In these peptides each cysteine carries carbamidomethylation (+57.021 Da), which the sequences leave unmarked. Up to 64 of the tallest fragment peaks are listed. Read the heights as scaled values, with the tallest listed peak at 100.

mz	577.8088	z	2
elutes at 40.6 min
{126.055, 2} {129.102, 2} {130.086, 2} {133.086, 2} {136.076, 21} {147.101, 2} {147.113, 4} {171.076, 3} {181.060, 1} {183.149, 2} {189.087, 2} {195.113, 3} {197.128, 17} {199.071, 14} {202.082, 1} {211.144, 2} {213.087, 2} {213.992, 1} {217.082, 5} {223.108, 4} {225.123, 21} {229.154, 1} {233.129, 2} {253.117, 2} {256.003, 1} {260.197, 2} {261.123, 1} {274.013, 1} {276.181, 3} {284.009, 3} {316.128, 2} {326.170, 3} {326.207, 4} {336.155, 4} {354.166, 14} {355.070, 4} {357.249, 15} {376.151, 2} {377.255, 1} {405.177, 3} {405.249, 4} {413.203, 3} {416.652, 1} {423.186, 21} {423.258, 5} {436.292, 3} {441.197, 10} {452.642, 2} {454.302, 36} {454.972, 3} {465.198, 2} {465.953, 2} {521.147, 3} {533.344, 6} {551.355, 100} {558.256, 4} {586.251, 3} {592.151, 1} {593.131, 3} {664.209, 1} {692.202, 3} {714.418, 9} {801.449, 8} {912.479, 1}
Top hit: [-17.0265]-QLESYPPPLK (prob. 99%)
Mods: cyclisation to pyroglutamate on the N-terminus | Calculated monoisotopic mass: 1153.6019 Da | Precursor error: +1.0 ppm | Share of listed intensity explained: 81% | Source protein: Ankyrin repeat and SOCS box protein 6 (ASB6, Q9NWX5) | Species: Homo sapiens | Order not fixed by the main ion series: Q1-L2
Interpreted peaks: [(551.355, "y5"), (454.302, "y4"), (225.123, "b2"), (136.076, "imm. Y"), (423.186, "b4-H2O"), (197.128, "a2"), (357.249, "y3"), (354.166, "b3"), (199.071, "internal ES-H2O"), (441.197, "b4"), (714.418, "y6"), (801.449, "y7"), (217.082, "internal ES"), (147.113, "y1"), (405.249, "internal PPPL"), (336.155, "b3-H2O"), (326.170, "a3"), (276.181, "y5^2"), (436.292, "y4-H2O"), (586.251, "b5-H2O"), (195.113, "internal PP"), (413.203, "a4"), (129.102, "y1-H2O"), (260.197, "y2"), (189.087, "internal ES-CO"), (233.129, "internal YP-CO"), (211.144, "internal PL"), (130.086, "y1-NH3"), (183.149, "internal PL-CO"), (261.123, "internal YP"), (912.479, "y8-H2O")]

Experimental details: Sample origin: Homo sapiens. Enzymatic digestion was performed using trypsin. Acquired with HCD fragmentation.